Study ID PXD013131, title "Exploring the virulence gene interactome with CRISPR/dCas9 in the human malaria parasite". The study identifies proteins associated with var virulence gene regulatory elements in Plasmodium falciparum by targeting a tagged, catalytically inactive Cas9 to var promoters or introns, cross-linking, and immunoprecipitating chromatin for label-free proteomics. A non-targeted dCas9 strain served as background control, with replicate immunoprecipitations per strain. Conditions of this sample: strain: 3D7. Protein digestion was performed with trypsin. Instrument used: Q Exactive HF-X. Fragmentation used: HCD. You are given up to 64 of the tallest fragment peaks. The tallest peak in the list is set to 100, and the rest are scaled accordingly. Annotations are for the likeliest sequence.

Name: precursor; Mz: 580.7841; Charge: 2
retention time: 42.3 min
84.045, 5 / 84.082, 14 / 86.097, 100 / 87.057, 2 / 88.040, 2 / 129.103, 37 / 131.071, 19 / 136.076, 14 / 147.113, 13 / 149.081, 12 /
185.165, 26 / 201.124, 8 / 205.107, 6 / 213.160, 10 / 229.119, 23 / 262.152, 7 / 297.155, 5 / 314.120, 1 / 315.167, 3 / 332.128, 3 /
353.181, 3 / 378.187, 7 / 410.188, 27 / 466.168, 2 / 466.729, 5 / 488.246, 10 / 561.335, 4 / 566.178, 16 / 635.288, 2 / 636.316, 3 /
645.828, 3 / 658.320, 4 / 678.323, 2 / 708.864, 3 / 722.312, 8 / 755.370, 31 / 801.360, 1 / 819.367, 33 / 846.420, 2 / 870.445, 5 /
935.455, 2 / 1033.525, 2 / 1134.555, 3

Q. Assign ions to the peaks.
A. 84.045 (imm E-H2O) | 86.097 (imm L/I) | 88.040 (imm D) | 201.124 (a2) | 229.119 (b2) | 262.152 (y2) | 314.120 (PSM[Oxidation]-H2O internal) | 332.128 (PSM[Oxidation] internal) | 378.187 (y7-CH4SO^2) | 410.188 (y7^2) | 466.729 (y8^2) | 488.246 (y4) | 635.288 (y5) | 658.320 (y6-CH4SO) | 722.312 (y6) | 755.370 (y7-CH4SO) | 801.360 (y7-H2O) | 819.367 (y7)

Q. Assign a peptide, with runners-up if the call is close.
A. LDIPSM[Oxidation]PESR
Assignment confidence: 0.99

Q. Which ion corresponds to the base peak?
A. m/z 86.097 represents imm L/I, namely the immonium ion of leucine or isoleucine.